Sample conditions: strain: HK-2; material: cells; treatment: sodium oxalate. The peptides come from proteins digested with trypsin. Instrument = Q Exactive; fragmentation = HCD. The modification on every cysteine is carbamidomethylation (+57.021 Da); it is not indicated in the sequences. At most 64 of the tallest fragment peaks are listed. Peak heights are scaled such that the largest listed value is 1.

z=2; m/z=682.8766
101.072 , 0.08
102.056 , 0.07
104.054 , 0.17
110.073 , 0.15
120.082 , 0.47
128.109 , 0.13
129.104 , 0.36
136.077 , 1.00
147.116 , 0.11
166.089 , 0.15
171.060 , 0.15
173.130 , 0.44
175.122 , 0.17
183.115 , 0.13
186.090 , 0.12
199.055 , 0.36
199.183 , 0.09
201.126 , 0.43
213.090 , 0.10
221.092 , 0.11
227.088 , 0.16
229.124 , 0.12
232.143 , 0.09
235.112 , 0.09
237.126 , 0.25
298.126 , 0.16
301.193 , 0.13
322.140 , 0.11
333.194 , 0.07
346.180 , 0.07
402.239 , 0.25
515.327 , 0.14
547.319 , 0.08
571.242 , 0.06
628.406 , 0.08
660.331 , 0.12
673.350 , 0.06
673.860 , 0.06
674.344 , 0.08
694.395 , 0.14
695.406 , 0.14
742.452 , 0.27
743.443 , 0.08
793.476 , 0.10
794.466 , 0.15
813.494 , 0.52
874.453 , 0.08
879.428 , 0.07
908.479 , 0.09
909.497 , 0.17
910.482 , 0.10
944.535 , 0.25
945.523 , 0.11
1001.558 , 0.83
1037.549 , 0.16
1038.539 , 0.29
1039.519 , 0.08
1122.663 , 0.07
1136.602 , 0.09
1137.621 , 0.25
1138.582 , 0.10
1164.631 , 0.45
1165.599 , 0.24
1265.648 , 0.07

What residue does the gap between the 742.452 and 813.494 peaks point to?
Spacing 71.042 -> alanine (A), residue mass 71.037.

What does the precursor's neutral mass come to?
It is 1363.739 Da, since (m/z − 1.00728) × 2 gives that value.

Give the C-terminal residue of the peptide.
That is lysine (K).

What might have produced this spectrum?
VTYGMANLLTGPK (confidence 99%)

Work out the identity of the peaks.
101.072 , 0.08 unassigned
102.056 , 0.07 unassigned
104.054 , 0.17 immonium M
110.073 , 0.15 unassigned
120.082 , 0.47 unassigned
128.109 , 0.13 unassigned
129.104 , 0.36 y1-18
136.077 , 1.00 immonium Y
147.116 , 0.11 y1
166.089 , 0.15 unassigned
171.060 , 0.15 unassigned
173.130 , 0.44 a2
175.122 , 0.17 unassigned
183.115 , 0.13 b2-18
186.090 , 0.12 int AN
199.055 , 0.36 unassigned
199.183 , 0.09 unassigned
201.126 , 0.43 b2
213.090 , 0.10 unassigned
221.092 , 0.11 unassigned
227.088 , 0.16 unassigned
229.124 , 0.12 unassigned
232.143 , 0.09 unassigned
235.112 , 0.09 unassigned
237.126 , 0.25 unassigned
298.126 , 0.16 unassigned
301.193 , 0.13 y3
322.140 , 0.11 unassigned
333.194 , 0.07 unassigned
346.180 , 0.07 b3-18
402.239 , 0.25 y4
515.327 , 0.14 y5
547.319 , 0.08 unassigned
571.242 , 0.06 unassigned
628.406 , 0.08 y6
660.331 , 0.12 unassigned
673.350 , 0.06 unassigned
673.860 , 0.06 unassigned
674.344 , 0.08 unassigned
694.395 , 0.14 unassigned
695.406 , 0.14 unassigned
742.452 , 0.27 y7
743.443 , 0.08 unassigned
793.476 , 0.10 unassigned
794.466 , 0.15 unassigned
813.494 , 0.52 y8
874.453 , 0.08 unassigned
879.428 , 0.07 unassigned
908.479 , 0.09 unassigned
909.497 , 0.17 unassigned
910.482 , 0.10 unassigned
944.535 , 0.25 y9
945.523 , 0.11 unassigned
1001.558 , 0.83 y10
1037.549 , 0.16 unassigned
1038.539 , 0.29 unassigned
1039.519 , 0.08 unassigned
1122.663 , 0.07 unassigned
1136.602 , 0.09 unassigned
1137.621 , 0.25 unassigned
1138.582 , 0.10 unassigned
1164.631 , 0.45 y11
1165.599 , 0.24 unassigned
1265.648 , 0.07 unassigned

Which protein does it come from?
Synaptic vesicle membrane protein VAT-1 homolog (VAT1, Q99536), residues 283 to 295.

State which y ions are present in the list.
y1, y3, y4, y5, y6, y7, y8, y9, y10 and y11.